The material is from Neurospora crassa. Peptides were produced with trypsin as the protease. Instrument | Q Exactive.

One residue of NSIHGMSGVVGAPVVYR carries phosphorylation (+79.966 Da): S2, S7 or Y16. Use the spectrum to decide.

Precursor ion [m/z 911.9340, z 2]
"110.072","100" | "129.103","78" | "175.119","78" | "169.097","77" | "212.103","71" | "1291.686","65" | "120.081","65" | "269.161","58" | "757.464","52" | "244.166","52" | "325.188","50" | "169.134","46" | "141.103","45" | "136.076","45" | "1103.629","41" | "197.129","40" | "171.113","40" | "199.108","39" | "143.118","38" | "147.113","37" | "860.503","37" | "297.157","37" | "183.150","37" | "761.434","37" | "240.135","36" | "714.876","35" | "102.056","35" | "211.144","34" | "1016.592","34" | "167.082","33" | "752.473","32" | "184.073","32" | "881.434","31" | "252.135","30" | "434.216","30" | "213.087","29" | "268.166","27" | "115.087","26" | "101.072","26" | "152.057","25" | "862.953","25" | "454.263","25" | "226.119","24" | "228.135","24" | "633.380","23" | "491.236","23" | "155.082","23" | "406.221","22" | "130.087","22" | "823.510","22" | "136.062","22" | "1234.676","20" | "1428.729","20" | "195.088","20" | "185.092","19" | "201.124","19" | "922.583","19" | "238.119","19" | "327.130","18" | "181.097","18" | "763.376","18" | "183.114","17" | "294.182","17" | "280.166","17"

It is S2, and not S7, that fits y14(2+) at 714.876, y11 at 1103.629 and y13 at 1291.686. ion(s): y8 at 860.503, y11 at 1103.629 and y13 at 1291.686 | fits: S2 | does not fit: Y16. The position is S2, as in NS[Phospho]IHGMSGVVGAPVVYR.

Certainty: 99%
Assignments: y1 (175.119), y5 (633.380), y7 (761.434), y8 (860.503), y10 (1016.592), y11 (1103.629), y12 (1234.676), y13 (1291.686), y14 (1428.729), y14(2+) (714.876), b2-H3PO4 (184.073), b3-H3PO4 (297.157), b4-H3PO4 (434.216), b5-H3PO4 (491.236), precursor-H3PO4(2+) (862.953), internal GAP (226.119), internal VGA (228.135), internal APV (268.166), internal VGAP (325.188), Imm-H (110.072), Imm-Y (136.076)